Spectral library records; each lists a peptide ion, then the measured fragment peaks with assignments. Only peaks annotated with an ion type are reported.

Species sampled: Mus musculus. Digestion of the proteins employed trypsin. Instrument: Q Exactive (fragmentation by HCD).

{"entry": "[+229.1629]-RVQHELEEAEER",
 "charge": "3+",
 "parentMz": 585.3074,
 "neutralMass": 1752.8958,
 "MZ": [102.056, 110.072, 158.093, 175.119, 230.170, 287.136, 304.162, 307.204, 367.219, 375.732, 431.741, 440.255, 468.315, 488.284, 496.796, 504.242, 561.318, 596.373, 625.838, 633.286, 661.357, 762.328, 875.412],
 "height": [334, 848, 189, 1000, 184, 163, 976, 136, 307, 339, 364, 573, 174, 478, 231, 276, 550, 537, 494, 239, 279, 216, 281],
 "label": ["imm. E", "imm. H", "y1-NH3", "y1", "intact tag", "y2-NH3", "y2", "b3^2", "b4-NH3^2", "b4^2", "b5-NH3^2", "b5^2", "b2-NH3", "b6-NH3^2", "b6^2", "y4", "b7^2", "b3-NH3", "b8^2", "y5", "b9^2", "y6", "y7"]}
Confidence: 0.99

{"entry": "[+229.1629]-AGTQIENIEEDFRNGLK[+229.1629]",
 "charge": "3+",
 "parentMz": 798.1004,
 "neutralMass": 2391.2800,
 "MZ": [120.081, 230.171, 273.213, 301.207, 358.229, 376.276, 400.254, 431.282, 459.276, 473.791, 482.302, 489.360, 539.816, 546.382, 559.341, 587.336, 643.399, 660.428, 700.426, 829.461, 943.505, 946.578, 963.592, 1056.589, 1429.699, 1430.714],
 "height": [215, 1000, 116, 113, 69, 343, 31, 56, 76, 24, 782, 54, 71, 114, 27, 353, 52, 124, 97, 124, 158, 24, 75, 30, 85, 125],
 "label": ["imm. F", "intact tag", "a1", "b1", "b2", "y1", "y5-NH3^2", "a3", "b3", "y6-NH3^2", "y6^2", "y2", "y7^2", "y3", "a4", "b4", "y4-NH3", "y4", "b5", "b6", "b7", "y6-NH3", "y6", "b8", "b11", "b11 M+1"]}
Confidence: 0.99

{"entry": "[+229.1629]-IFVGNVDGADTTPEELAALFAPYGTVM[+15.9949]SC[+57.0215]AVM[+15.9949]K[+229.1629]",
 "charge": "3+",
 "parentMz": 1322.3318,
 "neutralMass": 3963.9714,
 "MZ": [120.081, 136.076, 230.170, 314.171, 315.260, 318.145, 328.150, 343.254, 356.146, 372.177, 376.276, 459.313, 469.230, 490.323, 523.311, 540.267, 558.381, 561.395, 589.389, 611.302, 622.380, 629.420, 646.415, 693.418, 760.453, 789.449, 859.524, 876.481, 974.550, 1023.515, 1031.575, 1032.576, 1087.508, 1102.607, 1217.639, 1218.638, 1401.718, 1419.735],
 "height": [174, 44, 298, 36, 101, 109, 121, 209, 1000, 37, 407, 320, 323, 264, 220, 139, 147, 38, 202, 52, 49, 58, 46, 94, 283, 42, 161, 59, 214, 106, 44, 50, 41, 171, 139, 150, 177, 224],
 "label": ["imm. F", "imm. Y", "intact tag", "int ELA", "a1", "int PYG", "int TPE", "b1", "int PEE", "int EEL", "y1", "y2-CH4SO", "int PEEL", "b2", "y2", "int PEELA", "y3-CH4SO", "a3", "b3", "int PEELAA", "y3", "y4-CH4SO", "b4", "y4", "b5", "y5-CH4SO", "b6", "y6-CH4SO", "b7", "y7-CH4SO", "b8", "b8 M+1", "y7", "b9", "b10", "b10 M+1", "b12-H2O", "b12"]}
Confidence: 0.99

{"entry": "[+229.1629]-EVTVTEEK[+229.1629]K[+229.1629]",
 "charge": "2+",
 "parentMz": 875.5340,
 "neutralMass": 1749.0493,
 "MZ": [230.171, 331.219, 359.213, 376.276, 430.287, 458.281, 541.319, 546.839, 559.331, 630.404, 640.385, 658.395, 696.433, 733.536, 741.438, 759.444, 844.568, 862.577, 866.528, 888.490, 973.610, 991.621, 992.622, 1092.667, 1191.741, 1292.791, 1391.850],
 "height": [1000, 303, 723, 155, 153, 279, 88, 33, 247, 27, 34, 125, 38, 186, 25, 34, 29, 155, 96, 79, 30, 85, 90, 182, 81, 180, 104],
 "label": ["intact tag", "a1", "b1", "y1", "a2", "b2", "b3-H2O", "y5^2", "b3", "a4", "b4-H2O", "b4", "y8^2", "y2", "b5-H2O", "b5", "y3-H2O", "y3", "precursor-H2O^2", "b6", "y4-H2O", "y4", "y4 M+1", "y5", "y6", "y7", "y8"]}
Confidence: 0.99

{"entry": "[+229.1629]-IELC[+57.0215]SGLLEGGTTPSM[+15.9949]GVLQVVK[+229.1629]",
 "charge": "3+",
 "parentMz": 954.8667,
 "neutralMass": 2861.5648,
 "MZ": [133.043, 157.098, 185.092, 205.065, 215.139, 230.171, 242.150, 243.135, 304.133, 314.118, 315.260, 332.128, 343.255, 376.276, 389.149, 403.165, 472.298, 475.345, 488.219, 574.414, 585.382, 685.447, 702.472, 745.411, 815.556, 832.445, 871.458, 889.466, 971.647, 974.556, 1002.551, 1115.634, 1238.771, 1244.681],
 "height": [42, 52, 305, 58, 42, 470, 83, 86, 89, 61, 53, 69, 100, 1000, 123, 45, 222, 891, 88, 468, 156, 105, 294, 113, 449, 65, 61, 443, 111, 96, 473, 112, 81, 93],
 "label": ["imm. C(cam)", "int GV", "int PS", "int M[+15.9949]G", "int EL-CO", "intact tag", "int LQ", "int EL", "int M[+15.9949]GV", "int PSM[+15.9949]-H2O", "a1", "int PSM[+15.9949]", "b1", "y1", "int PSM[+15.9949]G", "int ELC[+57.0215]", "b2", "y2", "int PSM[+15.9949]GV", "y3", "b3", "y4-NH3", "y4", "b4", "y5", "b5", "b6-H2O", "b6", "y7", "a7", "b7", "b8", "y10-CH4SO", "b9"]}
Confidence: 0.99